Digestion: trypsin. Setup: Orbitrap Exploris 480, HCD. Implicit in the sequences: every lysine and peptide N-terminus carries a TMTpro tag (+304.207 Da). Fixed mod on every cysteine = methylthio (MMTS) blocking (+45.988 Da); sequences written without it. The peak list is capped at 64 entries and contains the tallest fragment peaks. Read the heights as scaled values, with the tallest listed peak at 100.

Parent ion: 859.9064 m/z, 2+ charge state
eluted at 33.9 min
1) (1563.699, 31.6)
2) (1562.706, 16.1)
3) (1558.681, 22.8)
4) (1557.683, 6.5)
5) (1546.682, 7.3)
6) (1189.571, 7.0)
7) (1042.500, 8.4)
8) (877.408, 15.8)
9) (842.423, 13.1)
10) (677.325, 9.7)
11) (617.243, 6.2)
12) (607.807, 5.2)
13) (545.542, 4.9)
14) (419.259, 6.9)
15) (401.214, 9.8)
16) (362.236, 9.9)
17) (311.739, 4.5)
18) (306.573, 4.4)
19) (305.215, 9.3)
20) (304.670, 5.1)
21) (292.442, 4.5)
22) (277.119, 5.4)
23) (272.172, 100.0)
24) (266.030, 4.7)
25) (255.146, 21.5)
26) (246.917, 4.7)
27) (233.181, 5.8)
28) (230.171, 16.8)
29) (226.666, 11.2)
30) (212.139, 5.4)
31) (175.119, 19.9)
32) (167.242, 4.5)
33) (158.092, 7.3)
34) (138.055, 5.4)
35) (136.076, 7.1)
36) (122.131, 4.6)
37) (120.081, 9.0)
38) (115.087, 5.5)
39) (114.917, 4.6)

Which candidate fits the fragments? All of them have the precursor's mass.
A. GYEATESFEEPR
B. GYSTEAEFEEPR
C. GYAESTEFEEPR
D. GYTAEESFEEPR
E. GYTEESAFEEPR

(B)

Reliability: 99%
Peak annotations: y2+ = 272.17 | y2-NH3+ = 255.15 | y1+ = 175.12 | y7+ = 877.41 | b5+ = 842.42 | b1+ = 362.24 | y3+ = 401.21 | y5+ = 677.33 | tag ion = 305.22 | F immonium = 120.08 | b7+ = 1042.50 | y1-NH3+ = 158.09 | Y immonium = 136.08 | b8+ = 1189.57 | int. EF = 277.12